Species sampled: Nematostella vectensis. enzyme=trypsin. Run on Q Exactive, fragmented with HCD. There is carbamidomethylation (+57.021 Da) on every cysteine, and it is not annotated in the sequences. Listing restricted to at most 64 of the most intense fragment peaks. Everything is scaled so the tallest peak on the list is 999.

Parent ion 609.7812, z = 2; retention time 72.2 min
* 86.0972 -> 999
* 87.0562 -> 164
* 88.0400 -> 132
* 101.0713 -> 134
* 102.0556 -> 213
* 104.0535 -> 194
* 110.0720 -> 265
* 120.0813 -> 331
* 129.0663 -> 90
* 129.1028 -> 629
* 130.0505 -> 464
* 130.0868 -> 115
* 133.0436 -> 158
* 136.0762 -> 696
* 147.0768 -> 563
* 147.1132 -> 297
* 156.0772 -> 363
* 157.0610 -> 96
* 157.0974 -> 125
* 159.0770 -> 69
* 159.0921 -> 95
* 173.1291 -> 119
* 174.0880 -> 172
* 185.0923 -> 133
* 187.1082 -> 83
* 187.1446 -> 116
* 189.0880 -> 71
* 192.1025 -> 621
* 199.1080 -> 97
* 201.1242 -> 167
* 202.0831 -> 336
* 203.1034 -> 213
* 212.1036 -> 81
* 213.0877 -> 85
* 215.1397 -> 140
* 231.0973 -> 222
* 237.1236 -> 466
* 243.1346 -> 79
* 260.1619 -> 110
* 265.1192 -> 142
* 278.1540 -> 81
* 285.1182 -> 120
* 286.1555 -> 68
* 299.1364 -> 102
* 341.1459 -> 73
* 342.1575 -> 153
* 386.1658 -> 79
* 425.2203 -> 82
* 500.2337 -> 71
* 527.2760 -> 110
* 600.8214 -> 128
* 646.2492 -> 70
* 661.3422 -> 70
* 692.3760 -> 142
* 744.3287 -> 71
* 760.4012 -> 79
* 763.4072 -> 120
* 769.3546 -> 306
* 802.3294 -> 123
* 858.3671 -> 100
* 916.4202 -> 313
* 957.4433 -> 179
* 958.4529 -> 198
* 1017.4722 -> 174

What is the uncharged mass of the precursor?
1217.548 Da, the result of (m/z minus 1.00728) times 2.

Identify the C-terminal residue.
The residue is lysine (K).

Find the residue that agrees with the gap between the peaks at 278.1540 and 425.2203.
A difference of 147.0663 is observed; it matches phenylalanine (F), residue mass 147.0684.

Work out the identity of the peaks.
87.0562 is a_1; 101.0713 is imm(Q); 102.0556 is imm(E); 104.0535 is imm(M); 120.0813 is imm(F); 129.1028 is y_1-H2O; 130.0868 is y_1-NH3; 147.1132 is y_1; 174.0880 is a_2; 202.0831 is b_2; 278.1540 is y_2; 285.1182 is b_3-H2O; 425.2203 is y_3; 500.2337 is y_8-H2O++; 769.3546 is y_6; 916.4202 is y_7; 1017.4722 is y_8

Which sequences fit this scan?
NSTFSQEFMK, probability 99%

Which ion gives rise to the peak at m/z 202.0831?
For m/z 202.0831, the assignment is b_2: the first 2 residues (NS), charge 1+.

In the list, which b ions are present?
b2.

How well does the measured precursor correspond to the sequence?
The deviation from the calculated m/z of 609.7766 is +7.5 ppm.